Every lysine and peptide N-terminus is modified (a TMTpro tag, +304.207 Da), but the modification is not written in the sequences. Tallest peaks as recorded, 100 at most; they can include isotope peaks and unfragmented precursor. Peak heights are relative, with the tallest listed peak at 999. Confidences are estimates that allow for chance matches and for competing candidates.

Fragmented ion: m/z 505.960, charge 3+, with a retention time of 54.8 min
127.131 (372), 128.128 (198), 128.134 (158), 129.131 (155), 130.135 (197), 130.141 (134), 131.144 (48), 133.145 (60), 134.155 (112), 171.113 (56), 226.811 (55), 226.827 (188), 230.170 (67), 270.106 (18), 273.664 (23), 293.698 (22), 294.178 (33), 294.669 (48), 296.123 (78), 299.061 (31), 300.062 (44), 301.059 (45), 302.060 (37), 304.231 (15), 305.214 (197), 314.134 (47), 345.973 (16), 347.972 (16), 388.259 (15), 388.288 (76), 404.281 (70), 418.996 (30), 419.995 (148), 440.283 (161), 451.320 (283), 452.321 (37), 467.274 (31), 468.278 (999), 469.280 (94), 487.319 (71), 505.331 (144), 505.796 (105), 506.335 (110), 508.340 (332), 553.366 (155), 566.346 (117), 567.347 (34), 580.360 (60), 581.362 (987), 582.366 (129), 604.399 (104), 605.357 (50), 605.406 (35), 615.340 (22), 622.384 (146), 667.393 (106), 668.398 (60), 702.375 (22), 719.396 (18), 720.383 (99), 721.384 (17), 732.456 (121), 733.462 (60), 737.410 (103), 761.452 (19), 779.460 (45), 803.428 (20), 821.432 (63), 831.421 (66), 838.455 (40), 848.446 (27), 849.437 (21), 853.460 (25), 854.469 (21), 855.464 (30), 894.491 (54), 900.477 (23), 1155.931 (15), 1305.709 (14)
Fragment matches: 451.320: y(1) +K, 508.340: y(2) +G, 622.384: y(3) +N, 737.410: y(4) +D, 838.455: y(5) +T, 468.278: b(1) +Y, 581.362: b(2) +L, 779.460: b(4) +PT, 894.491: b(5) +D, 605.357: y(3)-NH3, 719.396: y(4)-H2O, 720.383: y(4)-NH3, 821.432: y(5)-NH3, 761.452: b(4)-H2O, 440.283: a(1), 553.366: a(2), 296.123: int(PTD-H2O), 314.134: int(PTD), 305.214: tag ion, 127.131: tag reporter, 128.128: tag reporter, 128.134: tag reporter, 129.131: tag reporter, 130.135: tag reporter, 130.141: tag reporter, 131.144: tag reporter, 133.145: tag reporter, 134.155: tag reporter, 452.321: y(1) iso1, 469.280: b(1) iso1, 582.366: b(2) iso1, 721.384: y(4)-NH3 iso1
Call: YLPTDNGK (confidence 99%)
Calculated mass: 1514.8590 Da; Matched intensity: 69%; Order not fixed by the main ion series: none

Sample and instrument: The peptides result from digestion with trypsin. Tandem mass spectra were obtained on Orbitrap Fusion Lumos.